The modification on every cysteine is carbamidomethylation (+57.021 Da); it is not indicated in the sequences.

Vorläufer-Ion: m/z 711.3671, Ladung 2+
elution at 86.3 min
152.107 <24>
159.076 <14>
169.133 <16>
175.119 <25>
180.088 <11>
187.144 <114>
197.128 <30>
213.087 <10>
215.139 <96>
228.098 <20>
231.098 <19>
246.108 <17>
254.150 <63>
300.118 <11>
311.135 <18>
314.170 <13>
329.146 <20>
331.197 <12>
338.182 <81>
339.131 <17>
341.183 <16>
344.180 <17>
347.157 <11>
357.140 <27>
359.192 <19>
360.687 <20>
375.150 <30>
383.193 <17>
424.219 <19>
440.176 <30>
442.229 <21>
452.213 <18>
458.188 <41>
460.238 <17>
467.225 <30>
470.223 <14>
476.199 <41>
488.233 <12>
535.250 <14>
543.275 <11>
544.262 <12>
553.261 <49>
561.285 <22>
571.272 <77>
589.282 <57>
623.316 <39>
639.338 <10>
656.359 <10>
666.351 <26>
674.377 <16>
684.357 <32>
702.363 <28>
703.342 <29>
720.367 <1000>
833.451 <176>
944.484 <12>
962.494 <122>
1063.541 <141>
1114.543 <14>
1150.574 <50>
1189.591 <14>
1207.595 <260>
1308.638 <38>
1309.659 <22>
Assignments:
- y1 +R, 175.119
- y2 +Y, 338.182
- y3 +E, 467.225
- y5 +GV, 623.316
- y6 +P, 720.367
- y6++, 360.687
- y7 +I, 833.451
- y8 +E, 962.494
- y9 +T, 1063.541
- y10 +S, 1150.574
- y11 +G, 1207.595
- y12 +T, 1308.638
- b2 +LT, 215.139
- b4 +GS, 359.192
- b5 +T, 460.238
- b6 +E, 589.282
- b7 +I, 702.363
- y6-NH3, 703.342
- y8-H2O, 944.484
- y11-H2O, 1189.591
- b2-H2O, 197.128
- b3-H2O, 254.150
- b4-H2O, 341.183
- b5-H2O, 442.229
- b6-H2O, 571.272
- b7-H2O, 684.357
- a2, 187.144
- a4, 331.197
- a6, 561.285
- internal TG, 159.076
- internal TE-H2O, 213.087
- internal TGS-H2O, 228.098
- internal TE, 231.098
- internal TGS, 246.108
- internal TEI, 344.180
- internal TGST, 347.157
- internal GSTE, 375.150
- internal PGVE, 383.193
Hits: {"LTGSTEIPGVEYR": 0.99}
Formula: C62H100N16O22 | Theoretical neutral mass: 1420.7198 Da | Explained intensity: 84% | Backbone bonds with an ion: 11 of 12 | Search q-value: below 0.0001 | Protein: Universal stress protein Aq_178 (aq_178, O66565) | Neutral mass: 1420.720 Da

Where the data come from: The sample derives from Aquifex aeolicus. Sample conditions: strain: VF5; material: cells; medium: SME mineral medium with H2/CO2 and thiosulfate; time: late exponential phase; extract: soluble fraction. Peptides were generated by digestion with trypsin. The fragmentation method was HCD, and the measurements were made on Q Exactive.